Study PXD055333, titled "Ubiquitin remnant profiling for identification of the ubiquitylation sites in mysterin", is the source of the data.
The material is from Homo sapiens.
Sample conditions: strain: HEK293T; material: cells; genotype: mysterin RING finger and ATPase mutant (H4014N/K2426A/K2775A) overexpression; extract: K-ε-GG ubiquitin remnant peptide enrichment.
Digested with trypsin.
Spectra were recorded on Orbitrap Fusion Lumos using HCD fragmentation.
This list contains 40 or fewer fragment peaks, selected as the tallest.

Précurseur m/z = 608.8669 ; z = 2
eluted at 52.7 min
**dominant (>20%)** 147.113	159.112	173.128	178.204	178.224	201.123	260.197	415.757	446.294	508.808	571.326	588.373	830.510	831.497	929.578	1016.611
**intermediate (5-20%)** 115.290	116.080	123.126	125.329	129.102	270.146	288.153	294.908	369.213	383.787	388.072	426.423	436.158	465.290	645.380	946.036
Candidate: SLSVK[+114.0429]AASVLK
ID confidence: 99%
Formula: C53H97N15O17 | Monoisotopic mass: 1215.7187 Da | Precursor error: +0.5 ppm | Matched intensity: 61% | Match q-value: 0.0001 | Species: Homo sapiens | Residues the ladder does not order: S1-L2, S8-V9
Fragment matches: 147.113 -> y(1) | 260.197 -> y(2) | 446.294 -> y(4) | 588.373 -> y(6) | 830.510 -> y(7) | 415.757 -> y(7)++ | 929.578 -> y(8) | 465.290 -> y(8)++ | 1016.611 -> y(9) | 508.808 -> y(9)++ | 201.123 -> b(2) | 288.153 -> b(3) | 129.102 -> y(1)-H2O | 270.146 -> b(3)-H2O | 369.213 -> b(4)-H2O | 173.128 -> a(2)